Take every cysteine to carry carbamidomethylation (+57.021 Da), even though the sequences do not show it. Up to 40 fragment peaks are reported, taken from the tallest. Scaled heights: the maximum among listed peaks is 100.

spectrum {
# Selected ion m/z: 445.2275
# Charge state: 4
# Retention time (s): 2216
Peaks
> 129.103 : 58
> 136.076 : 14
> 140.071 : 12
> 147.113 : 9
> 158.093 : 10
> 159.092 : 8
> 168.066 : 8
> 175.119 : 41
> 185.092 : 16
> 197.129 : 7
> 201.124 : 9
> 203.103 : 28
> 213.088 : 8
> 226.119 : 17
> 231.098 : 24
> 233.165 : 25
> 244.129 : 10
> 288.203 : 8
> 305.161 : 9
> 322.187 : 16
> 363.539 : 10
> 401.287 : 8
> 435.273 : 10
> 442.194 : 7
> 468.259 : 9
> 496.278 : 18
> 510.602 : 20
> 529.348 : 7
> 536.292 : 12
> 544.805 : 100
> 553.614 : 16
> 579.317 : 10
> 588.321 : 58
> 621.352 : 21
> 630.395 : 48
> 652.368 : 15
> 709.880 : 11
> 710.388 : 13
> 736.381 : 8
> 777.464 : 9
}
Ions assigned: 158.093 -> y1-NH3, 159.092 -> Imm-W, 175.119 -> y1, 185.092 -> internal SP, 197.129 -> internal PV, 203.103 -> a2, 213.088 -> b2-H2O, 231.098 -> b2, 244.129 -> internal DK, 305.161 -> y2-NH3, 322.187 -> y2, 363.539 -> y8+++, 435.273 -> y3, 468.259 -> internal PVRD, 496.278 -> y7++, 536.292 -> y8-NH3++, 544.805 -> y8++, 579.317 -> y9-H2O++, 588.321 -> y9++, 621.352 -> y4, 652.368 -> y10++, 709.880 -> y11++, 710.388 -> y11++ isotope, 736.381 -> y5
Candidate: TEEDKSPVRDWLFR
Confidence in the match: secure
Monoisotopic mass: 1776.8795 Da
Matched intensity: 63%
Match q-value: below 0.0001
Taxon: Mus musculus
Neutral mass: 1776.881 Da

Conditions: Sample: Mus musculus. Sample details: strain: GAN-KP gastric cancer cells; material: extracellular vesicles from conditioned medium. Protease used: trypsin. MS instrument: Q Exactive.